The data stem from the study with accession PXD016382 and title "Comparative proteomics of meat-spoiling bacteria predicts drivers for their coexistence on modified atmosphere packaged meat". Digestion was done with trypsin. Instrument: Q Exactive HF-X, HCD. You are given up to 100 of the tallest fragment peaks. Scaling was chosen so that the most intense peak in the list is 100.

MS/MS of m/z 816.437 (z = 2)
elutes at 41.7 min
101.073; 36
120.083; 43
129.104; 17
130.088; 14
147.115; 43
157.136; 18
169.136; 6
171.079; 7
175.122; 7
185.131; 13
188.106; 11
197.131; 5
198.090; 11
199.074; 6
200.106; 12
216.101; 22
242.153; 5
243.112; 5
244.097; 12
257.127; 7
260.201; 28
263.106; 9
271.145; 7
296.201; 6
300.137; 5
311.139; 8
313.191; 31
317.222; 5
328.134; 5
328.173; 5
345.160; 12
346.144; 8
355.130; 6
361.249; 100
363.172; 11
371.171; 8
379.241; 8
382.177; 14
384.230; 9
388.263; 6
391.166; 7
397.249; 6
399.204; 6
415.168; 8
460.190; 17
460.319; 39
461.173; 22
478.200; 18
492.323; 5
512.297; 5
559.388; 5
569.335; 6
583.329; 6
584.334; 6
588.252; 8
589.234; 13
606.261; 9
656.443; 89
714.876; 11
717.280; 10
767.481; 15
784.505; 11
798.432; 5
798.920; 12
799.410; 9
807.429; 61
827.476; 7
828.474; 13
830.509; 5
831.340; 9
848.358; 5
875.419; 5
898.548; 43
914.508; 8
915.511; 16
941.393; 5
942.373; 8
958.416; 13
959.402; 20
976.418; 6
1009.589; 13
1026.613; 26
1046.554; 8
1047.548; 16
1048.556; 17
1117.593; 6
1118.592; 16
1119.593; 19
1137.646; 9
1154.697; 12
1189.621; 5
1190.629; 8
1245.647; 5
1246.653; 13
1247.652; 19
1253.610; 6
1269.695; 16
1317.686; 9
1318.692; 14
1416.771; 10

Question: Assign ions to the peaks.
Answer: 147.12 [y1], 260.20 [y2], 361.25 [y3], 460.32 [y4], 559.39 [y5], 656.44 [y6], 784.51 [y7], 898.55 [y8], 1026.61 [y9], 1269.70 [y11], 1416.77 [y12], 216.10 [b2], 363.17 [b3], 478.20 [b4], 606.26 [b5], 848.36 [b7], 976.42 [b8], 129.10 [y1-H2O], 130.09 [y1-NH3], 767.48 [y7-NH3], 1009.59 [y9-NH3], 1137.65 [y10-NH3], 198.09 [b2-H2O], 199.07 [b2-NH3], 345.16 [b3-H2O], 346.14 [b3-NH3], 460.19 [b4-H2O], 461.17 [b4-NH3], 588.25 [b5-H2O], 589.23 [b5-NH3], 831.34 [b7-NH3], 958.42 [b8-H2O], 959.40 [b8-NH3], 1253.61 [b11-H2O], 101.07 [a1], 188.11 [a2], 807.43 [p-H2O^2], 169.14 [int(PV-CO)], 197.13 [int(PV)], 243.11 [int(QN)], 244.10 [int(DQ)], 257.13 [int(QQ)], 263.11 [int(FD)], 296.20 [int(PVV)], 371.17 [int(QQN)], 391.17 [int(FDQ)], 397.25 [int(PVVT)], 120.08 [imm F]

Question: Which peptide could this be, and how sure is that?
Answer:
1) QSFDQQNQPVVTLK (very strong)

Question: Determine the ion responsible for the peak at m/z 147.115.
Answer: At m/z 147.115 the ion is y1, which denotes the last residue (K), charge 1+.

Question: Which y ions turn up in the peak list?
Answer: y1, y2, y3, y4, y5, y6, y7, y8, y9, y11 and y12.

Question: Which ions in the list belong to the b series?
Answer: b2, b3, b4, b5, b7 and b8.